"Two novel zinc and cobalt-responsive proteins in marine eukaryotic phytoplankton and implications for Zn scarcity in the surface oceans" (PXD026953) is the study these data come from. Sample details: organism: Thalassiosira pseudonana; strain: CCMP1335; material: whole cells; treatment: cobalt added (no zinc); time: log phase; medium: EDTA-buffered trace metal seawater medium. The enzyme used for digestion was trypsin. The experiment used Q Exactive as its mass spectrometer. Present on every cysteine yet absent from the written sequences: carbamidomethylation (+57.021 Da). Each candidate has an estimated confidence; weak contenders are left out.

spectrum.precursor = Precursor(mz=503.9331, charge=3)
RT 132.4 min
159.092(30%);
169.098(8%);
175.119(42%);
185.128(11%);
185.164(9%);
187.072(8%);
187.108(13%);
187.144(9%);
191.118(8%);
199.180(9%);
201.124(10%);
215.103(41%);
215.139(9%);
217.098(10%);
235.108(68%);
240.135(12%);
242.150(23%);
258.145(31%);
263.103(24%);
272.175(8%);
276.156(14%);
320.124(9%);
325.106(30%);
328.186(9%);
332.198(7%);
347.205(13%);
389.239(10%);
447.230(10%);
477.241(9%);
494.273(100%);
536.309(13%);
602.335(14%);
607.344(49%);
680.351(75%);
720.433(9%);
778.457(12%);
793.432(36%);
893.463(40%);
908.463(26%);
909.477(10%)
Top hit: DFGALIPGHGGVVDR (confidence 90%)
Modifications: none | Chemical formula: C67H104N20O20 | Mass error: +2.6 ppm | Share of listed intensity explained: 28% | Bond coverage: 5 of 14 | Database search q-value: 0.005
Explained peaks:
y1: 175.12
y9: 893.46
y9 2+: 447.23
b2: 263.10
b3: 320.12
b9: 908.46
a2: 235.11
internal-GAL: 242.15
Apparently also in the isolation window: VDLWFATR, charge 2, m/z 504.27; its peaks: b2 215.10, b3 328.19, y3 347.21, y4 494.27, y5 680.35, y6 793.43